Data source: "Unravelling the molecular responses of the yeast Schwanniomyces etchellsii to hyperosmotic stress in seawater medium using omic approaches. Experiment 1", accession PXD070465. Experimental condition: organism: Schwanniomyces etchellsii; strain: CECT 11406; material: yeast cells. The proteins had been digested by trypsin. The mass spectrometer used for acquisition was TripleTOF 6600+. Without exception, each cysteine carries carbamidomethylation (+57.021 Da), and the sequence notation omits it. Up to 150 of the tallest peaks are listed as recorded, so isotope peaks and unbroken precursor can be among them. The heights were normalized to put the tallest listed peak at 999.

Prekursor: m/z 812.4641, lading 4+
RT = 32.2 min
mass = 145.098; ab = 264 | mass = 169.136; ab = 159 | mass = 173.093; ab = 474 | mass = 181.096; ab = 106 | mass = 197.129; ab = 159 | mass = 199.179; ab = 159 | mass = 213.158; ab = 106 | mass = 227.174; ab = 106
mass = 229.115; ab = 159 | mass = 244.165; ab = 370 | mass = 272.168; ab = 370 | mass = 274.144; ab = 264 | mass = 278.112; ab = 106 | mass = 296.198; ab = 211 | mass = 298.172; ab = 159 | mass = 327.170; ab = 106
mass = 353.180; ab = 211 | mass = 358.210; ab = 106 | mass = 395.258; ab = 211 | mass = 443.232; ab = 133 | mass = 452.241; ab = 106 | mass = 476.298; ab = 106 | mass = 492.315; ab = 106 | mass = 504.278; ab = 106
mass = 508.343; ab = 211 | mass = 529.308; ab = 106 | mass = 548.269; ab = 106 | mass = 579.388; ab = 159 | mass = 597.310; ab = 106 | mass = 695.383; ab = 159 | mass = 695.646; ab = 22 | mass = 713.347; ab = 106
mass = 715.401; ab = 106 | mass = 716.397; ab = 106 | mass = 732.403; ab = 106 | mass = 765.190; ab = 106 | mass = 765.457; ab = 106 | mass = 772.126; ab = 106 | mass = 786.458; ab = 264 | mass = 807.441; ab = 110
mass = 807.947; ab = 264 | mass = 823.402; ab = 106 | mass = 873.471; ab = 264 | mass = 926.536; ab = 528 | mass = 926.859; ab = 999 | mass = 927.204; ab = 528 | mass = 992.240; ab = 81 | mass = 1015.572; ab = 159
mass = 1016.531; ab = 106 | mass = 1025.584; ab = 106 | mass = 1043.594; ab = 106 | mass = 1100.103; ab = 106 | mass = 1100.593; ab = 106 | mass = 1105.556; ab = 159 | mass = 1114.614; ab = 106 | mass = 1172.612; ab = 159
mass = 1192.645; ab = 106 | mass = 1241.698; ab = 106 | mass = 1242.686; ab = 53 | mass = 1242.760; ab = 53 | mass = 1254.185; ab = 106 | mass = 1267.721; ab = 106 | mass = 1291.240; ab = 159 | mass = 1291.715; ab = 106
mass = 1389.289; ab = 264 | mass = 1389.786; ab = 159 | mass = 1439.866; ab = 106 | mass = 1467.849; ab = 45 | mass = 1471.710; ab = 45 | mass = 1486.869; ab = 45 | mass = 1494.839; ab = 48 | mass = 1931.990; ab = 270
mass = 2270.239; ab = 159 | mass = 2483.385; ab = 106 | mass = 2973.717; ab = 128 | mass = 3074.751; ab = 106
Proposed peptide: TATPVPVVVIALQDTKTPTSLVAASASVKEPR
Confidence in the match: very likely, 90%
Close rivals: -
Mods: none; Theoretical neutral mass: 3245.8235 Da; Precursor error: +1.2 ppm; Intensity explained: 46%; Backbone bonds with an ion: 15 of 31; Stretches of unproven order: T1-A2, P4-V5, P6-V7, V9-I10, L12-K16, T17-L21, S27-V28, K29-E30, P31-R32
Assignments:
a2 145.10
b2 173.09
internal-PV 197.13
internal-VI 213.16
y2 272.17
b3 274.14
internal-VPV 296.20
b4-18 353.18
y6(2+) 358.21
b5-18 452.24
y4 529.31
internal-PVVVIA 579.39
y6 715.40
b8 765.46
y7 786.46
y16(2+) 807.44
precursor-18(4+) 807.95
y8 873.47
y27(3+) 926.54
y10 1015.57
y30(3+) 1025.58
y21(2+) 1100.10
y11 1114.61
y24(2+) 1241.70
y25(2+) 1291.24
y27(2+) 1389.29
y27(2+) iso1 1389.79
y15-18 1494.84
y22 2270.24
y29 2973.72
y30 3074.75